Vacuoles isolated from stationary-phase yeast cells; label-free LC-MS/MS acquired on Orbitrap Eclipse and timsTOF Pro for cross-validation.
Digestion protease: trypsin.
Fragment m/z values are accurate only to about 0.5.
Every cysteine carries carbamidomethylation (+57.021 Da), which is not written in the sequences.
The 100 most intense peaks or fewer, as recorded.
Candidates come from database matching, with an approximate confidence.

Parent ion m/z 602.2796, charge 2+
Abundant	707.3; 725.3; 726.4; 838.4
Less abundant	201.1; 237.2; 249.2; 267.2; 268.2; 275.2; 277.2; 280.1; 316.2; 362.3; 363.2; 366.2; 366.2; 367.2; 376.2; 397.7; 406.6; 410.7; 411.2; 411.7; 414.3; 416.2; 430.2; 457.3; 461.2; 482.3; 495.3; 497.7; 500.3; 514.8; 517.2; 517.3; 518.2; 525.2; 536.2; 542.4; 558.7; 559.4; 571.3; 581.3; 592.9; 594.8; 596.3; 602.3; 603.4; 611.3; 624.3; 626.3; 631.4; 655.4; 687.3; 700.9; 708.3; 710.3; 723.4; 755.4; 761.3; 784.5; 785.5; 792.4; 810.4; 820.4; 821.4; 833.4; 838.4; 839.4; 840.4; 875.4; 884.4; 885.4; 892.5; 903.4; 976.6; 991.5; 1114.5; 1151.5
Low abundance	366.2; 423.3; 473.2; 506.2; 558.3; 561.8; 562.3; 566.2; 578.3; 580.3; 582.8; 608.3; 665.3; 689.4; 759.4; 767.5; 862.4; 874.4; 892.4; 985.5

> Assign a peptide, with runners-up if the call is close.
VHEEETLFEA, high, 99%

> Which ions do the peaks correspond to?
y2-H2O 201.1 | b2 237.2 | b6++ 363.2 | y3 or b3 366.2 | b4 495.3 | y5-H2O 562.3 | y5 580.3 | a5 596.3 | b5 624.3 | b6-H2O 707.3 | b6-H2O iso1 708.3 | b6 725.3 | b6 iso1 726.4 | a7 810.4 | b7-H2O or y7-H2O 820.4 | y7 838.4 | y7 iso1 839.4 | b8 985.5 | b9 1114.5

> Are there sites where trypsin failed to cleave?
No missed cleavages.